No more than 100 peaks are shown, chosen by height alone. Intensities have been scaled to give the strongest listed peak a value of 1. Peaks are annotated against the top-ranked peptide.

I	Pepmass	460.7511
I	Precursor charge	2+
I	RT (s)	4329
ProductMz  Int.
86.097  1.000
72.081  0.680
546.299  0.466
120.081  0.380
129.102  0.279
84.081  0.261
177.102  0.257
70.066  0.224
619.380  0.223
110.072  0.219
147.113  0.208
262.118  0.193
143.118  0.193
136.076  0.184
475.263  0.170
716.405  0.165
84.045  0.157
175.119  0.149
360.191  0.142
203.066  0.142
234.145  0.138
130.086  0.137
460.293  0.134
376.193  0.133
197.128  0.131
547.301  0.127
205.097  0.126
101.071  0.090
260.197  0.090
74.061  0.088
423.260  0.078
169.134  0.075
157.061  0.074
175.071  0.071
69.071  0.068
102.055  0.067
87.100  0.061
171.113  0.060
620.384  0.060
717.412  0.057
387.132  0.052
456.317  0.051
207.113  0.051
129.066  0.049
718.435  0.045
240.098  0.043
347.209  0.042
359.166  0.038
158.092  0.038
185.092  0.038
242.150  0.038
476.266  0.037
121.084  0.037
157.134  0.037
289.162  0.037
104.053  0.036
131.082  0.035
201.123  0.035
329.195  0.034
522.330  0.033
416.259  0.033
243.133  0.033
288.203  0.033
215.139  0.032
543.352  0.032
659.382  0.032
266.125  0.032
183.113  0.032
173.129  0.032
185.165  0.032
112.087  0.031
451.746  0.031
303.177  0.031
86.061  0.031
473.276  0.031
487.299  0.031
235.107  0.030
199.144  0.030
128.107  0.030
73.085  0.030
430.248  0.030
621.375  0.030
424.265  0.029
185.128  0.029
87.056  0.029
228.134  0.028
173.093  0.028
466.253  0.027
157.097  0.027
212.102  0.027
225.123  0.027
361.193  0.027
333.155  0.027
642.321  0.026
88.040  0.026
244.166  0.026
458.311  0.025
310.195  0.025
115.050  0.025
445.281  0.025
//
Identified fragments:
175.119 → y1
289.162 → y3
376.193 → y4
475.263 → y5
546.299 → y6
659.382 → y7
716.405 → y8
205.097 → b2
262.118 → b3
158.092 → y1-17
359.166 → y4-17
177.102 → a2
451.746 → parent-18^2
87.056 → int GG-28
115.050 → int GG
143.118 → int GI-28
157.134 → int IA-28
171.113 → int GI
185.128 → int IA
242.150 → int GIA
72.081 → imm(V)
86.097 → imm(L/I)
112.087 → imm(R-17)
120.081 → imm(F)
73.085 → imm(V)+i
87.100 → imm(L/I)+i
121.084 → imm(F)+i
476.266 → y5+i
547.301 → y6+i
717.412 → y8+i
Best candidate: GFGIAVSGGR (0.99)
Mods: none
Formula: C40H65N13O12
Monoisotopic mass: 919.4876 Da
Error: +0.1 ppm
Backbone bonds with an ion: 7 of 9
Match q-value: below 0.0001
Organism: Mus musculus
Measured neutral mass: 919.488 Da

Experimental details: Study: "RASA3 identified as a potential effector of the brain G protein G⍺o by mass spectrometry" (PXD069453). Sampled organism(s): Mus musculus. Sample conditions: material: whole brain lysate immunoprecipitate; treatment: anti-Gαo IP, GTPγS; dose: 100 µM nucleotide; extract: gel plug in-gel tryptic digest. The protease here was trypsin. Tandem mass spectra were obtained on Q Exactive Plus.